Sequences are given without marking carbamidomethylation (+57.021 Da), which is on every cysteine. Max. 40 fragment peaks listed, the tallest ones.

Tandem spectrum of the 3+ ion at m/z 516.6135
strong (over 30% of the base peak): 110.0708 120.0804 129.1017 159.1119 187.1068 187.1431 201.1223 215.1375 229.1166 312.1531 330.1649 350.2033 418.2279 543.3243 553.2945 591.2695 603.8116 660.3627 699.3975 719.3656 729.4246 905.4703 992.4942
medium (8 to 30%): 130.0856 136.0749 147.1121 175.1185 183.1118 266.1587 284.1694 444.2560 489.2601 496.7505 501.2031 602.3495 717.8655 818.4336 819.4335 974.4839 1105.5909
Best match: IDITLSSVKCFHK
Confidence: 99%
Chemical formula: C69H114N18O20S
Calculated mass: 1546.8177 Da
Precursor error: +0.6 ppm
Cleavages seen: 11 of 12
From protein: Galectin-3-binding protein (LGALS3BP, Q08380)
Position in protein: 217-229
Measured neutral mass: 1546.819 Da
Peak identities: 147.11 = y1, 284.17 = y2, 591.27 = y4, 719.37 = y5, 818.43 = y6, 905.47 = y7, 992.49 = y8, 496.75 = y8^2+, 1105.59 = y9, 553.29 = y9^2+, 603.81 = y10^2+, 660.36 = y11^2+, 717.87 = y12^2+, 229.12 = b2, 129.10 = y1-18, 130.09 = y1-17, 266.16 = y2-18, 974.48 = y8-18, 201.12 = a2, 159.11 = internal-SV-28, 187.11 = internal-SV, 187.14 = internal-IT-28, 215.14 = internal-IT, 312.15 = internal-DIT-18, 330.16 = internal-DIT, 110.07 = imm. H, 120.08 = imm. F

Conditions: Origin (species): Homo sapiens. Sample conditions: material: urine; method: MStern blot, Q Exactive, 75 min gradient, DDA. The proteins were cleaved with trypsin. Tandem mass spectra were obtained by HCD.